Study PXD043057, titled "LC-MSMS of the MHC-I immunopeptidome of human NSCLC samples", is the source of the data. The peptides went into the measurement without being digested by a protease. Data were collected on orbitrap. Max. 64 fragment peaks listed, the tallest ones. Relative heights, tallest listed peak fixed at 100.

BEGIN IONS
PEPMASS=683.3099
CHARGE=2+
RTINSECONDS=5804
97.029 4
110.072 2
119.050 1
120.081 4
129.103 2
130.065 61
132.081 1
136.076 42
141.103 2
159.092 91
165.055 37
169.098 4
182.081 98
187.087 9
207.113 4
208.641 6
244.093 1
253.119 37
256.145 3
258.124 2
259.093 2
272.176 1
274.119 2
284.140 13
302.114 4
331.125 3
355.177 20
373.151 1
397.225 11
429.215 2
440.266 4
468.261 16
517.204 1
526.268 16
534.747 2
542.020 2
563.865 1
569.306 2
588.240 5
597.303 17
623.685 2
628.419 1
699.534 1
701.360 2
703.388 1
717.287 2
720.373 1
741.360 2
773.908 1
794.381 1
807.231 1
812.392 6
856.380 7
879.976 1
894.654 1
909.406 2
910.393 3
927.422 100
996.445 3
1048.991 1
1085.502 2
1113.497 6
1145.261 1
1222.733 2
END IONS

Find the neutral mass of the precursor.
Evaluating 2 × (m/z − 1.00728) gives 1364.605 Da.

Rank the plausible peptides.
APWIESQDWAY (0.99)

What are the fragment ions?
136.076 immonium Y
141.103 a2
159.092 immonium W
169.098 b2
182.081 y1
244.093 internal QD
253.119 y2
256.145 internal PW-28
258.124 internal WA
274.119 internal DW-28
284.140 internal PW
302.114 internal DW
331.125 internal SQD
355.177 b3
373.151 internal DWA
397.225 internal PWI
429.215 internal WIE
440.266 a4
468.261 b4
517.204 internal SQDW
526.268 internal PWIE
569.306 a5
597.303 b5
741.360 internal PWIESQ
794.381 b7-18
812.392 b7
909.406 b8-18
910.393 b8-17
927.422 b8
1085.502 a9
1113.497 b9